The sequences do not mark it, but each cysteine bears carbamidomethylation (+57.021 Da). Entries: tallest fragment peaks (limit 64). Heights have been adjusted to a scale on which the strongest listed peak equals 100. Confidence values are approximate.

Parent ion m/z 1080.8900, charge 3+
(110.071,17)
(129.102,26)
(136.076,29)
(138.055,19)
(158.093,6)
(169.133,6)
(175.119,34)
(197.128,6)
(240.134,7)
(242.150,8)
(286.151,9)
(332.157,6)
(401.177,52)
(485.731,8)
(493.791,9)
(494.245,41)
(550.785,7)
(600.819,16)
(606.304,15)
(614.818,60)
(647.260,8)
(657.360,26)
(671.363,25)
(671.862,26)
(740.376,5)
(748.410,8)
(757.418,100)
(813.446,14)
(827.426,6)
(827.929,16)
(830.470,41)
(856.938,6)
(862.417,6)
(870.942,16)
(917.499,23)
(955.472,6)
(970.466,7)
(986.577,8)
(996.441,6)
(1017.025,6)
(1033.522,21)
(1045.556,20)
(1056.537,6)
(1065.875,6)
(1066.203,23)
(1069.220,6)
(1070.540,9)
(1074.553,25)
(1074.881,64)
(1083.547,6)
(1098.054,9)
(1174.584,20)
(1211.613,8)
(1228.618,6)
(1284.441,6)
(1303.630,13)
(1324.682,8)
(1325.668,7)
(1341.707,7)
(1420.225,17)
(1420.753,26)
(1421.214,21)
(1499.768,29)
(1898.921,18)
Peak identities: 175.119 -> y(1) +R | 830.470 -> y(8) | 917.499 -> y(9) +S | 1045.556 -> y(10) +Q | 1174.584 -> y(11) +E | 1303.630 -> y(12) +E | 1499.768 -> y(14) +PV | 1898.921 -> y(18) | 1070.540 -> y(20)++ +QL | 1420.225 -> y(26)++ | 286.151 -> b(2) +RE | 401.177 -> b(3) +D | 494.245 -> b(8)++ | 550.785 -> b(9)++ +I | 1228.618 -> b(10) +Q | 614.818 -> b(10)++ | 1341.707 -> b(11) +L | 671.363 -> b(11)++ | 827.426 -> b(14)++ +PSQ | 870.942 -> b(15)++ +S | 1033.522 -> b(18)++ +PVE | 1098.054 -> b(19)++ +E | 158.093 -> y(1)-NH3 | 813.446 -> y(8)-NH3 | 740.376 -> b(6)-NH3 | 970.466 -> b(8)-NH3 | 485.731 -> b(8)-NH3++ | 1083.547 -> b(9)-NH3 | 1211.613 -> b(10)-NH3 | 606.304 -> b(10)-NH3++ | 1324.682 -> b(11)-NH3 | 1420.753 -> b(12)-H2O | 862.417 -> b(15)-NH3++ | 1074.553 -> prec-H2O+++ | 1074.881 -> prec-NH3+++ | 169.133 -> int. PV-CO | 197.128 -> int. PV | 242.150 -> int. IQ | 671.862 -> b(11)++ isotope | 827.929 -> b(14)++ isotope
Peptide candidates:
* REDRVTTEIQLPSQSPVEEQSPASLSSLR as its M+1 isotope: 90%
Calculated mass: 3238.6430 Da; Share of listed intensity explained: 66%; Cleavages seen: 14 of 28; Protein match: LIM domain only protein 7 (LMO7, Q8WWI1); Protein positions: 853-881; Taxon: Homo sapiens; Order not fixed by the main ion series: R1-E2, R4-E8, P12-Q14, P16-V17, P22-L28

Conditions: Sample organism: Homo sapiens. The sample: material: primary fibroblasts; treatment: untreated control; extract: nuclear protein fraction; method: LC-MS/MS Q Exactive, data-dependent, label-free. Protein cleavage by trypsin. Frag. method: HCD.